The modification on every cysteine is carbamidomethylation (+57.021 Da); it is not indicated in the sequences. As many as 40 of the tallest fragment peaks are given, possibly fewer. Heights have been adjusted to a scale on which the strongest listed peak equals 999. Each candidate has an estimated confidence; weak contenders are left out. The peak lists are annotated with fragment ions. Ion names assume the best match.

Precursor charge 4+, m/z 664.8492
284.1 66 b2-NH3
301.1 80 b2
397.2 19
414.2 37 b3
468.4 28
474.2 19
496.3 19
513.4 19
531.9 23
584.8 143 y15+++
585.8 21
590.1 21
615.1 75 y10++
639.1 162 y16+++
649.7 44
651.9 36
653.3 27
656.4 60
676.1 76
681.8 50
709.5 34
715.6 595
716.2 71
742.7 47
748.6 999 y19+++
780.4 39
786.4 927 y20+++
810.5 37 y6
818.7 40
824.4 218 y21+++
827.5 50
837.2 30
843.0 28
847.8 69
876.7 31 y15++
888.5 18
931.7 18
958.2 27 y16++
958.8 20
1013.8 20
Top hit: WNIVTQYGTHIDAPIHFVENK(+8)R(+10) (0.99)
Modified residues: a heavy SILAC label on K21 and a heavy SILAC label on R22 | Error: +0.0 ppm | Bonds covered: 7 of 21 | Protein: Uncharacterized protein (NWMN_0347, A0A0H3K6W6) | Protein positions: 56-77 | Protein's organism: Staphylococcus aureus | Measured neutral mass: 2655.368 Da

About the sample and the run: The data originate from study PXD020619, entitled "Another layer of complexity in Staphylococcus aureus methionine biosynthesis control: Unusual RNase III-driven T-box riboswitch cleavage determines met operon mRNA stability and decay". Origin (species): Staphylococcus aureus subsp. aureus str. Newman. The sample: strain: Newman; material: cells; medium: chemically defined medium without methionine; treatment: methionine addition after methionine deprivation; dose: 10 mM methionine. The proteins had been digested by trypsin. Fragment tolerance: 0.5 m/z.